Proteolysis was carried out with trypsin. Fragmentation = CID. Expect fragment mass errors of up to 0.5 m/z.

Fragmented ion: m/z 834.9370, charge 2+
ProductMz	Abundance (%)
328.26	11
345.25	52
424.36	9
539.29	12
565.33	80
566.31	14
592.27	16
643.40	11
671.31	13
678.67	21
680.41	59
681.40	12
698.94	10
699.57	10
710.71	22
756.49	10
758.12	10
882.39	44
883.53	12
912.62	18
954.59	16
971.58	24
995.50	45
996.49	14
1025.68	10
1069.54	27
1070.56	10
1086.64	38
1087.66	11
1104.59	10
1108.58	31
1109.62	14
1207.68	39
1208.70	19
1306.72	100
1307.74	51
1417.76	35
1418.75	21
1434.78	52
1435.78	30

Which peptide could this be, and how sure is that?
HPQVVIISDDIYNR
How sure: 0.99

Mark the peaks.
- y4+, 565.33
- y5+ +D, 680.41
- y7+ +SD, 882.39
- y8+ +I, 995.50
- y9+ +I, 1108.58
- y10+ +V, 1207.68
- y11+ +V, 1306.72
- y12+ +Q, 1434.78
- b10+, 1104.59
- y12-NH3+, 1417.76
- b3-H2O+, 345.25
- b9-H2O+, 971.58
- b10-H2O+, 1086.64
- y4+ iso1, 566.31
- y5+ iso1, 681.40
- y7+ iso1, 883.53
- y8+ iso1, 996.49
- b10-H2O+ iso1, 1087.66
- y9+ iso1, 1109.62
- y10+ iso1, 1208.70
- y11+ iso1, 1307.74
- y12-NH3+ iso1, 1418.75
- y12+ iso1, 1435.78

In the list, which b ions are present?
b10.

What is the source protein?
Aspartate aminotransferase (aspC, Q6MQ59, Bdellovibrio bacteriovorus), residues 196 to 209.

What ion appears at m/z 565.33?
m/z 565.33 is assigned as y4+, that is, the last 4 residues (IYNR), charge 1+.